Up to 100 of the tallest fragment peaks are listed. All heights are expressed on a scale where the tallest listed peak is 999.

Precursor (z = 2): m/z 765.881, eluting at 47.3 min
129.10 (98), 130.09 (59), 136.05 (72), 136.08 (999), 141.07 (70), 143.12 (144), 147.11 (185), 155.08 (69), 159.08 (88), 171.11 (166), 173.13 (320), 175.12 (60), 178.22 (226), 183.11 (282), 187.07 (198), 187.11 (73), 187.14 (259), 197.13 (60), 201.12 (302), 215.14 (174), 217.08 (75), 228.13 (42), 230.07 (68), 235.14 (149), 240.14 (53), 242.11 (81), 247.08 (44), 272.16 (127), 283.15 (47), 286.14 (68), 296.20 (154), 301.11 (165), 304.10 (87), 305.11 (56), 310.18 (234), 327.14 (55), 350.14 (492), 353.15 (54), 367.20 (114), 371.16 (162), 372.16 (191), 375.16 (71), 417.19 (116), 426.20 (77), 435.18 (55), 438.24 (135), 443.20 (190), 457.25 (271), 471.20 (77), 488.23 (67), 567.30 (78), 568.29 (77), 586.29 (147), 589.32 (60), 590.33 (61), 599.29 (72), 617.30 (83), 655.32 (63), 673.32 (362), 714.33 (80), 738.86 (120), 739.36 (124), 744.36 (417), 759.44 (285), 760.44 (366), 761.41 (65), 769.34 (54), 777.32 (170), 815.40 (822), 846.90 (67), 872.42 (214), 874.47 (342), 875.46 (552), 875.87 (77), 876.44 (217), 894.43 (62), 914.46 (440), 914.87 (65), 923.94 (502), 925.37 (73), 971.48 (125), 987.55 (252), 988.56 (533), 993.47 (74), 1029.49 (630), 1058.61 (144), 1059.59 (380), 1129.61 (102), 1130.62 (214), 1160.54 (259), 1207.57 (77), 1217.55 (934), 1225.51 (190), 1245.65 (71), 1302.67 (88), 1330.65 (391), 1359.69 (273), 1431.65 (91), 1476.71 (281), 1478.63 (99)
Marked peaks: y_1 +K 147.11; y_2 +Y 310.18; y_3 +F 457.25; y_4 +E 586.29; y_5 +S 673.32; y_6 +A 744.36; y_7 +A 815.40; y_8 +V 914.46; y_9 +D 1029.49; y_10 +M 1160.54; y_11 +G 1217.55; y_12 +L 1330.65; b_2 +VT 201.12; b_6 617.30; y_1-H2O 129.10; y_1-NH3 130.09; y_5-H2O 655.32; b_2-H2O 183.11; b_3-H2O 296.20; b_6-H2O 599.29; a_2 173.13; internal TLG 272.16; internal DVA 286.14; internal GMD 304.10; internal LGMD 417.19; imm. Y 136.08
Sequences that fit: {"VTLGMDVAASEFYK": 0.99}
PTMs: none; Formula: C69H107N15O22S; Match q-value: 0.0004; Protein match: Uncharacterized protein (I4F81_006518, A0ACC3C1X4); Observed mass: 1529.747 Da; Stretches of unproven order: V1-T2

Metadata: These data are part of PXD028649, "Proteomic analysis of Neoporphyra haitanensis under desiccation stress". This one is from Pyropia haitanensis. Sample details: material: thalli; treatment: desiccation to 5% relative water content. Protease for the digest: trypsin. MS instrument: Orbitrap Fusion Lumos | fragmentation: HCD.